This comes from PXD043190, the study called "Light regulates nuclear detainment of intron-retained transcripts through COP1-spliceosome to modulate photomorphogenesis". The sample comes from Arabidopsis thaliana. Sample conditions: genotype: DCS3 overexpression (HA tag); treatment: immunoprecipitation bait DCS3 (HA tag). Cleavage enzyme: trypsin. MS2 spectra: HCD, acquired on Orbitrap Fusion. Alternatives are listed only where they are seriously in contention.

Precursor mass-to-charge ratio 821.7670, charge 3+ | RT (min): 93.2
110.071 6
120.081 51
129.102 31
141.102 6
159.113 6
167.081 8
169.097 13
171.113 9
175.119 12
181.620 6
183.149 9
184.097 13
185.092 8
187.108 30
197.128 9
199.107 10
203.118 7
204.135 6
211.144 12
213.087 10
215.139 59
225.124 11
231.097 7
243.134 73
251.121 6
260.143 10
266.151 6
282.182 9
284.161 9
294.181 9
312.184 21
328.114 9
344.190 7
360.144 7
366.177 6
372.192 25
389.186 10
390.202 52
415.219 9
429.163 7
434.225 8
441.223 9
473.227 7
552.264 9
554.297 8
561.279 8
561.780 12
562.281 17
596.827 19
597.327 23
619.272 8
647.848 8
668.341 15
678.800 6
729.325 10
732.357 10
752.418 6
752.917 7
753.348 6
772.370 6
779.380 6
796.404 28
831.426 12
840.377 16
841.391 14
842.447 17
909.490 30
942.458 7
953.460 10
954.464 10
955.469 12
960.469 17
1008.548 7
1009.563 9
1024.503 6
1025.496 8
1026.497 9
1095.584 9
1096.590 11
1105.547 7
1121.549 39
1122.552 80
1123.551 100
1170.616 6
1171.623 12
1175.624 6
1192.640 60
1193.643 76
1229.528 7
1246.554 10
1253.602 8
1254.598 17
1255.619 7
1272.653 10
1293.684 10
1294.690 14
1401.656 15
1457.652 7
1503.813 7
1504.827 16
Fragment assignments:
* 175.119 = y1 +R
* 441.223 = y3 +EH
* 554.297 = y4 +L
* 668.341 = y5 +N
* 796.404 = y6 +Q
* 909.490 = y7 +L
* 1008.548 = y8 +V
* 1095.584 = y9 +S
* 1192.640 = y10 +P
* 596.827 = y10^2+
* 1293.684 = y11 +T
* 1503.813 = y13 +PL
* 752.418 = y13^2+
* 260.143 = b2 +MK
* 389.186 = b3 +E
* 619.272 = b5 +TE
* 732.357 = b6 +I
* 831.426 = b7 +V
* 960.469 = b8 +E
* 1170.616 = b10 +PL
* 779.380 = y6-NH3
* 1175.624 = y10-NH3
* 942.458 = b8-H2O
* 266.151 = internal PSV-H2O
* 284.161 = internal PSV
* 110.071 = imm(H)
* 597.327 = y10^2+ isotope
* 752.917 = y13^2+ isotope
* 1096.590 = y9 isotope
* 1193.643 = y10 isotope
* 1294.690 = y11 isotope
Likeliest peptide: MKETEIVEPLTPSVLQNLEHR (99%)
Calculated monoisotopic mass: 2462.2839 Da
Precursor error: -1.9 ppm
Measured neutral mass: 2462.279 Da
Order taken from the database: M1-K2, T4-E5, P9-L10, E19-H20